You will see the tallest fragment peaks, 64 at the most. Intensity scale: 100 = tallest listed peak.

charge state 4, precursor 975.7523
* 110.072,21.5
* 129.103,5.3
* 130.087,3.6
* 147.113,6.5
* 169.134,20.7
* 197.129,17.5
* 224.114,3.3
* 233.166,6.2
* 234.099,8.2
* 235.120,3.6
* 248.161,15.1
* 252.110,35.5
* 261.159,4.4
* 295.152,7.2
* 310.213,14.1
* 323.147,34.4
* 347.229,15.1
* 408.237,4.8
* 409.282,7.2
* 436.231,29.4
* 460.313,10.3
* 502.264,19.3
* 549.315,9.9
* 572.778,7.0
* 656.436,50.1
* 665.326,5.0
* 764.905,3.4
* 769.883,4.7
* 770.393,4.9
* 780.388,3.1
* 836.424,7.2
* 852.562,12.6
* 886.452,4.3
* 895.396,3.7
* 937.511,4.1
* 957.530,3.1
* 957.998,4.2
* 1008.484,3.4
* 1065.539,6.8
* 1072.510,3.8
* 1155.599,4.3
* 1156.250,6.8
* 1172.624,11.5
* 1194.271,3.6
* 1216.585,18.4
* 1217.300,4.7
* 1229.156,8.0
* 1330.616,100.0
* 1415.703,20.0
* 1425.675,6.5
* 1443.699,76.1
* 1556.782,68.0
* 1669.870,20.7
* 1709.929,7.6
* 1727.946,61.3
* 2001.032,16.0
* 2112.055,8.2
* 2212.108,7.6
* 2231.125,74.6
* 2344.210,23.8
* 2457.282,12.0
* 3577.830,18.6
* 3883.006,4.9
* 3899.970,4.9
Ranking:
#1 GGHAIITADHGNADILITESGEPHTAH(ox)TTNPVPVIVTK (prob. 25%)
#2 GGHAIITADHGNADILITESGEPH(ox)TAHTTNPVPVIVTK (prob. 25%)
#3 GGHAIITADHGNADILITESGEP(ox)HTAHTTNPVPVIVTK (prob. 20%)
#4 something unlisted (prob. 30%)
Neutral mass: 3898.980 Da
Identified fragments under the best match: y1 at 147.113, y2 at 248.161, y3 at 347.229, y4 at 460.313, y6 at 656.436, y8 at 852.562, y16 at 1727.946, y19 at 2001.032, y20^2+ at 1065.539, y21 at 2231.125, y22 at 2344.210, y22^2+ at 1172.624, y23 at 2457.282, y23^2+ at 1229.156, y33^3+ at 1155.599, y34 at 3577.830, b3 at 252.110, b4 at 323.147, b5 at 436.231, b6 at 549.315, b9 at 836.424, b12^2+ at 572.778, b14 at 1330.616, b15 at 1443.699, b16 at 1556.782, b17 at 1669.870, y1-H2O at 129.103, y1-NH3 at 130.087, y16-H2O at 1709.929, y20-H2O at 2112.055, b3-H2O at 234.099, b15-H2O at 1425.675, b16-H2O^2+ at 769.883, a3 at 224.114, a4 at 295.152, a5 at 408.237, a15 at 1415.703, parent at 3899.970, int PV-CO at 169.134, int PV at 197.129, int PH at 235.120, int PVI at 310.213, int VPVI at 409.282, H immonium at 110.072

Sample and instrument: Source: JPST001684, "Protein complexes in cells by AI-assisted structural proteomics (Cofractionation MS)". Sample source (organism): Bacillus subtilis subsp. subtilis str. 168. Sample details: strain: 168. Digested with trypsin. Instrument | Q Exactive.